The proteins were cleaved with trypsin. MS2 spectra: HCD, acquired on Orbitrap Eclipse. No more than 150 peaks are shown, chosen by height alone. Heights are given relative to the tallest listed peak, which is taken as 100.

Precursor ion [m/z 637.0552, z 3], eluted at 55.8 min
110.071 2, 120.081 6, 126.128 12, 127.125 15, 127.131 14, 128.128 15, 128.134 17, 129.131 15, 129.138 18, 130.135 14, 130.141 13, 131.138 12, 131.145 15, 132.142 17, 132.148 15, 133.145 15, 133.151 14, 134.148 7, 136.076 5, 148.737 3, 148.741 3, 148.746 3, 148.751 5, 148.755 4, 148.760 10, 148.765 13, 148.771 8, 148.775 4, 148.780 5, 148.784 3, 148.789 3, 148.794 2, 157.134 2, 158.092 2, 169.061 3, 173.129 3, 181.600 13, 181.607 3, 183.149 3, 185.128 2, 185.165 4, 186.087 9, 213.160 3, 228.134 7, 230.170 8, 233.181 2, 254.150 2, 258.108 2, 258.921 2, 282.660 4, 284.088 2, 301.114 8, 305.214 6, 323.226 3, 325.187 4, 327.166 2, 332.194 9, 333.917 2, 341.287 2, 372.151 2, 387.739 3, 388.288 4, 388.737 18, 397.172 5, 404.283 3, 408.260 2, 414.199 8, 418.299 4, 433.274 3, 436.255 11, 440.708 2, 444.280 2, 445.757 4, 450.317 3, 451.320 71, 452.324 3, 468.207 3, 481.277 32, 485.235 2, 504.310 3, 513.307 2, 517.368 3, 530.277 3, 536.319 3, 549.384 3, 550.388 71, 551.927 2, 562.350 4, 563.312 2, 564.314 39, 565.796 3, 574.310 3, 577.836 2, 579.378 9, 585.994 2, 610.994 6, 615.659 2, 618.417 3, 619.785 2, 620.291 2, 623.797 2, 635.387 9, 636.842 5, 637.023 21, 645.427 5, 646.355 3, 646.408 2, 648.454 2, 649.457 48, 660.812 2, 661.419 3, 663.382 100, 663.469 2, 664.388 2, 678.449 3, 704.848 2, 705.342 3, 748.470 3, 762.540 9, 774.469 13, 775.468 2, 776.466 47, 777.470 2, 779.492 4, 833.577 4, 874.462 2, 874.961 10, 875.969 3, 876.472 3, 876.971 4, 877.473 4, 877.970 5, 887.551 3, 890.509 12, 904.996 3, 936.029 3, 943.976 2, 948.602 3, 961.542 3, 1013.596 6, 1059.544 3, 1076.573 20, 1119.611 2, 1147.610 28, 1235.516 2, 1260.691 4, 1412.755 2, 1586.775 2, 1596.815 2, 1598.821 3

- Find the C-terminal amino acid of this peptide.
  Lysine [K].

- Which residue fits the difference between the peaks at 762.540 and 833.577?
  gap=71.037; residue=alanine (A); residue mass=71.037

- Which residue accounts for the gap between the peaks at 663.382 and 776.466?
  The distance between the peaks is 113.084, which fits the residue mass of leucine or isoleucine (L/I), 113.084.

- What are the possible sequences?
  [TMTpro]-MQVLNADAIVVK[TMTpro] (0.99)

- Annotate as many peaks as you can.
  451.320 [y1+ +K[TMTpro]], 550.388 [y2+ +V], 649.457 [y3+ +V], 762.540 [y4+ +I], 833.577 [y5+ +A], 948.602 [y6+ +D], 436.255 [b1+ +[TMTpro]-M], 564.314 [b2+ +Q], 663.382 [b3+ +V], 776.466 [b4+ +L], 890.509 [b5+ +N], 961.542 [b6+ +A], 1076.573 [b7+ +D], 1147.610 [b8+ +A], 1260.691 [b9+ +I], 646.355 [b3-NH3+], 1059.544 [b7-NH3+], 408.260 [a1+], 536.319 [a2+], 635.387 [a3+], 748.470 [a4+], 1119.611 [a8+], 157.134 [internal AI-CO], 158.092 [internal NA-CO], 185.128 [internal AI], 185.165 [internal VL-CO], 186.087 [internal NA], 213.160 [internal VL], 228.134 [internal QV], 258.108 [internal ADA], 301.114 [internal NAD], 372.151 [internal NADA], 414.199 [internal LNAD], 305.214 [whole tag], 126.128 [reporter ion], 127.125 [reporter ion], 127.131 [reporter ion], 128.128 [reporter ion], 128.134 [reporter ion], 129.131 [reporter ion], 129.138 [reporter ion], 130.135 [reporter ion], 130.141 [reporter ion], 131.138 [reporter ion], 131.145 [reporter ion], 132.142 [reporter ion], 132.148 [reporter ion], 133.145 [reporter ion], 133.151 [reporter ion], 134.148 [reporter ion], 452.324 [y1+ 13C], 664.388 [b3+ 13C], 777.470 [b4+ 13C]